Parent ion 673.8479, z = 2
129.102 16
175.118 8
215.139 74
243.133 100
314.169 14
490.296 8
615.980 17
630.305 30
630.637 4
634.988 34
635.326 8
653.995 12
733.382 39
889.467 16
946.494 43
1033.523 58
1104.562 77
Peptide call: LEASGGVNETTLR, 99%
PTMs: none
Theoretical neutral mass: 1345.6838 Da
Explained intensity: 78%
Bonds covered: 7 of 12
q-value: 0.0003
Source protein: Probable nicotinate-nucleotide pyrophosphorylase [carboxylating] (nadC, Q88PR1)
Position in protein: 240-252
Order not fixed by the main ion series: L1-E2, G6-V7, N8-E9, T10-L12
Fragment matches: 175.118 (y1), 215.139 (a2), 243.133 (b2), 314.169 (b3), 490.296 (y4), 733.382 (y6), 889.467 (y8), 946.494 (y9), 1033.523 (y10), 1104.562 (y11)

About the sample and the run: The sample was taken from Pseudomonas putida KT2440. Recorded for this sample: strain: PaW85 (KT2440 isogenic); material: whole cells; genotype: truA deletion; medium: M9 glucose + casamino acids; time: mid-log phase. Peptides were generated by digestion with trypsin. Recorded on LTQ Orbitrap XL.